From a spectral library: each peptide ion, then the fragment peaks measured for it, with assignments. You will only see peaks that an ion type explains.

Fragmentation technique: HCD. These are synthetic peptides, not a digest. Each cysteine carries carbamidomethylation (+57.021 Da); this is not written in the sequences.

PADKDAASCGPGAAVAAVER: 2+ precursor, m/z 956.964
    175.119 = 14% [y1]
    244.128 = 12% [internal DK]
    284.125 = 17% [b3]
    304.162 = 15% [y2]
    412.220 = 36% [b4]
    474.270 = 16% [y4]
    527.249 = 38% [b5]
    545.307 = 24% [y5]
    598.284 = 35% [b6]
    644.378 = 20% [y6]
    669.320 = 67% [b7]
    715.410 = 18% [y7]
    756.352 = 40% [b8]
    815.410 = 39% [y17²⁺]
    872.906 = 41% [y18²⁺]
    916.391 = 36% [b9]
    940.516 = 44% [y10]
    947.958 = 74% [prec-H2O²⁺]
    948.461 = 100% [prec-NH3²⁺]
    973.402 = 32% [b10]
    997.539 = 58% [y11]
    1157.565 = 53% [y12]
    1244.599 = 84% [y13]
    1315.646 = 52% [y14]
    1368.623 = 19% [b15]
    1386.675 = 44% [y15]
    1501.706 = 23% [y16]
    1502.712 = 26% [y16 iso1]
    1738.794 = 12% [b19]
Match confidence: high, 99%